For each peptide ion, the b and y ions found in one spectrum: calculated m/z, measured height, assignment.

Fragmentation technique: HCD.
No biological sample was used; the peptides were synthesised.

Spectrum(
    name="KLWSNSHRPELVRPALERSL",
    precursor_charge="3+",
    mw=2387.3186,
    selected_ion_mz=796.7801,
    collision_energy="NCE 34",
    mz_array=[110.071, 132.102, 219.134, 242.186, 375.235, 393.229, 428.266, 471.280, 504.278, 505.270, 515.298, 520.814, 577.356, 617.362, 618.318, 629.341, 688.399, 690.404, 724.394, 768.454, 785.452, 802.444, 836.984, 850.971, 853.432, 880.500, 981.037, 1007.553, 1009.533, 1074.077, 1130.619, 1235.628],
    intensity_array=[17, 3, 9, 17, 29, 5, 12, 4, 4, 7, 5, 18, 50, 2, 2, 3, 3, 40, 28, 4, 100, 29, 5, 8, 4, 4, 9, 8, 17, 10, 4, 7],
    ion=["immonium H", "y1", "y2", "b2", "y3", "y7 2+", "b3", "y8 2+", "y4", "b8 2+", "b4", "y9 2+", "y10 2+", "y5", "b10 2+", "b5", "y6", "y12 2+", "b12 2+", "y13 2+", "y7", "b13 2+", "y14 2+", "b14 2+", "b7", "y15 2+", "y17 2+", "b17 2+", "b8", "y18 2+", "y19 2+", "b10"]
)

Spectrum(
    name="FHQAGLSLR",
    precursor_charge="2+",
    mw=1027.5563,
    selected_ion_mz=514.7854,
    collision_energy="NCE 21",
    mz_array=[175.119, 285.135, 375.235, 413.193, 441.251, 484.230, 488.319, 545.341, 616.378, 654.336, 741.368, 744.436],
    intensity_array=[6, 91, 3, 24, 44, 7, 2, 16, 34, 2, 2, 100],
    ion=["y1", "b2", "y3", "b3", "y8 2+", "b4", "y4", "y5", "y6", "b6", "b7", "y7"]
)

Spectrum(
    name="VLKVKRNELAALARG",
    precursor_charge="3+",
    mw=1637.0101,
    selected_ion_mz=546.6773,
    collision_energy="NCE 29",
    mz_array=[213.160, 303.178, 341.255, 362.763, 416.262, 419.785, 440.323, 484.306, 487.299, 535.807, 540.848, 558.336, 576.367, 599.854, 611.885, 649.389, 668.427, 671.420, 713.436, 769.978, 914.505],
    intensity_array=[10, 3, 2, 2, 4, 1, 5, 5, 11, 6, 13, 19, 8, 30, 3, 63, 1, 7, 100, 14, 1],
    ion=["b2", "y3", "b3", "b6 2+", "y4", "b7 2+", "b4", "b8 2+", "y5", "y10 2+", "b9 2+", "y6", "b10 2+", "y11 2+", "b11 2+", "y12 2+", "b12 2+", "y7", "y13 2+", "y14 2+", "y9"]
)

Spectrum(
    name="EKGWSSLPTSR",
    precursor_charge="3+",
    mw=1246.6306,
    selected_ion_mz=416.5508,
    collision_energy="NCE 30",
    mz_array=[175.119, 230.629, 258.145, 262.151, 287.171, 315.166, 363.199, 443.227, 460.251, 493.751, 501.246, 573.336, 588.278, 660.367, 675.310, 747.400, 788.394],
    intensity_array=[15, 33, 2, 6, 1, 1, 22, 6, 100, 1, 1, 3, 1, 1, 6, 1, 1],
    ion=["y1", "y4 2+", "b2", "y2", "y5 2+", "b3", "y3", "b8 2+", "y4", "b9 2+", "b4", "y5", "b5", "y6", "b6", "y7", "b7"]
)

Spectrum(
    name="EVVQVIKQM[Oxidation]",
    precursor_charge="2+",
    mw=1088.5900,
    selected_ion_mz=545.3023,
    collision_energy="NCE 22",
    mz_array=[166.053, 229.118, 268.149, 294.112, 328.187, 381.713, 422.207, 431.247, 456.245, 462.779, 480.781, 535.291, 555.314, 634.359, 668.398, 762.418, 796.493, 861.486, 924.551],
    intensity_array=[14, 43, 1, 12, 21, 18, 58, 66, 19, 1, 2, 100, 31, 81, 14, 61, 2, 39, 5],
    ion=["y1", "b2", "y4 2+", "y2", "b3", "y6 2+", "y3", "y7 2+", "b4", "b8 2+", "y8 2+", "y4", "b5", "y5", "b6", "y6", "b7", "y7", "b8"]
)

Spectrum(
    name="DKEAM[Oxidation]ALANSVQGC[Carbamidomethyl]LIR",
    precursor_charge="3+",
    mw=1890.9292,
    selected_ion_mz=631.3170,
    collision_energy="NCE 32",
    mz_array=[175.119, 244.129, 281.163, 288.203, 296.126, 331.644, 373.703, 388.186, 401.287, 423.705, 444.209, 480.726, 524.242, 561.318, 591.244, 618.339, 662.281, 746.398, 775.365, 845.466, 846.403, 932.498, 960.445, 1046.541, 1047.478, 1117.578],
    intensity_array=[11, 2, 1, 8, 2, 4, 1, 1, 4, 2, 2, 1, 13, 6, 5, 54, 17, 100, 15, 14, 12, 10, 6, 6, 10, 2],
    ion=["y1", "b2", "y4 2+", "y2", "b5 2+", "b6 2+", "y6 2+", "b7 2+", "y3", "b8 2+", "b4", "b9 2+", "b10 2+", "y4", "b5", "y5", "b6", "y6", "b7", "y7", "b8", "y8", "b9", "y9", "b10", "y10"]
)